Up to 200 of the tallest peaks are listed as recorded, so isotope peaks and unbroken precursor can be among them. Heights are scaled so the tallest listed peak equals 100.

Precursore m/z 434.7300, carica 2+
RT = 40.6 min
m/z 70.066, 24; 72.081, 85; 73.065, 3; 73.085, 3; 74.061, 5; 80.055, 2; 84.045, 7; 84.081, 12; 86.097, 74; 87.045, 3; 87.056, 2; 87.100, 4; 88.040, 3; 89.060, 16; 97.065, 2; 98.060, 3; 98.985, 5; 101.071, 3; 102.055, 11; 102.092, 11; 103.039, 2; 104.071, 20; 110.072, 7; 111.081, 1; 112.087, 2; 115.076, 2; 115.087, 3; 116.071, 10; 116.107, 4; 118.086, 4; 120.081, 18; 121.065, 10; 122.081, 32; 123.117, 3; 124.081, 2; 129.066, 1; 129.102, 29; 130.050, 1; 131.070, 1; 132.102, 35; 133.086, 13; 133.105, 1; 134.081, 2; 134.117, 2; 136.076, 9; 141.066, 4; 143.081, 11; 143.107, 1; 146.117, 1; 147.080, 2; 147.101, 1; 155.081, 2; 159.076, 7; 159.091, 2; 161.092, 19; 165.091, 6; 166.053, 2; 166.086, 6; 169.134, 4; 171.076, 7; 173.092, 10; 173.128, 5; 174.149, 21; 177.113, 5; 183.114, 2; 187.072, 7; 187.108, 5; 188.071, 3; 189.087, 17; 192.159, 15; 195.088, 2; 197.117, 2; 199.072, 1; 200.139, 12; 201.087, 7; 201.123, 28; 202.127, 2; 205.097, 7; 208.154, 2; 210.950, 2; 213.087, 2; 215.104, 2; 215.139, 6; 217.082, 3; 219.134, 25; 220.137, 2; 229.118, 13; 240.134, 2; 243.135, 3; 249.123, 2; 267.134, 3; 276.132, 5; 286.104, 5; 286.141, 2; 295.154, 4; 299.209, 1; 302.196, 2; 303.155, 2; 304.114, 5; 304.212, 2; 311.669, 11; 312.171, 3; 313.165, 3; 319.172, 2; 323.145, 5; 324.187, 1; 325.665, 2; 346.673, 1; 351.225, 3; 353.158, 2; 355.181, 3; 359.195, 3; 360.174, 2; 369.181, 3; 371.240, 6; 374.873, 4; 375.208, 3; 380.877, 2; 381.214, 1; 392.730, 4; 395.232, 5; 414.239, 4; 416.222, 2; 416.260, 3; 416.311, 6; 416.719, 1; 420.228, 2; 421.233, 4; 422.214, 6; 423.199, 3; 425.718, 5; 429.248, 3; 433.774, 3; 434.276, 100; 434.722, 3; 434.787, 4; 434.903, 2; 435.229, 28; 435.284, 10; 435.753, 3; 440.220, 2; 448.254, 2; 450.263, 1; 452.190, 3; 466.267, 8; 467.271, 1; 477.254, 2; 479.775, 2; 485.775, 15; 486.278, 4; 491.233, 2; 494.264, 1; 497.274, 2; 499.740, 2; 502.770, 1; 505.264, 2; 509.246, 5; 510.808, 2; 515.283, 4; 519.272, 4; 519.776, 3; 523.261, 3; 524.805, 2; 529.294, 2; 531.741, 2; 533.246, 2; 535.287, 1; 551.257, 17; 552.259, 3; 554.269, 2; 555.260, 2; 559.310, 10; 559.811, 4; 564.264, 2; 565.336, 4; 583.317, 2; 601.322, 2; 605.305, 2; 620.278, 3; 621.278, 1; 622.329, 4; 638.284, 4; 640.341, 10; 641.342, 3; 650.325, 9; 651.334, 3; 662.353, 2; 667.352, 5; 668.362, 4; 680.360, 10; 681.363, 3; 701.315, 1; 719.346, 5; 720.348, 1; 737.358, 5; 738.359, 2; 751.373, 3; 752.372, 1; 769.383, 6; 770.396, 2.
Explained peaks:
ion	m/z
y1 +L	132.102
y2 +S	219.134
y5 +HQV	583.317
y6 +G	640.341
y7 +E	769.383
b2 +VE	229.118
b3 +G	286.141
b4 +H	423.199
b5 +Q	551.257
b5²⁺	276.132
b6 +V	650.325
b6²⁺	325.665
b7 +S	737.358
b7²⁺	369.181
y6-H2O	622.329
y6-H2O²⁺	311.669
y7-H2O	751.373
b5-H2O	533.246
b7-H2O	719.346
b7-H2O²⁺	360.174
a2	201.123
a5	523.261
GHQ internal	323.145
GHQV internal	422.214
EGHQ internal	452.190
immonium V	72.081
immonium E-H2O	84.045
immonium L/I	86.097
immonium Q	101.071
immonium E	102.055
immonium H	110.072
immonium V isotope	73.085
immonium L/I isotope	87.100
y1 isotope	133.105
a2 isotope	202.127
y2 isotope	220.137
y6-H2O²⁺ isotope	312.171
b5 isotope	552.259
y6 isotope	641.342
b7-H2O isotope	720.348
b7 isotope	738.359
y7-H2O isotope	752.372
Candidate sequences:
1. VEGHQVSL (0.99)
PTMs: none | Calculated mass: 867.4450 Da | Matched intensity: 33% | Bond coverage: 7 of 7 | From protein: EKC/KEOPS complex subunit TPRKB (TPRKB, Q9Y3C4) | Residues: 126-133 | Taxon: Homo sapiens | Observed mass: 867.445 Da | Order not shown by the fragments: none

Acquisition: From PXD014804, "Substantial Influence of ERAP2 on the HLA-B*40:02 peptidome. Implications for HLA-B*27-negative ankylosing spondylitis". organism=Homo sapiens. Conditions of this sample: strain: HMy2.C1R transfected with HLA-B*40:02; material: B lymphoblastoid cells; extract: HLA class I-bound peptides (W6/32 immunoaffinity, acid elution). Sample preparation did not include digestion with a protease. The mass spectrometer used was Q Exactive, with HCD as the fragmentation method.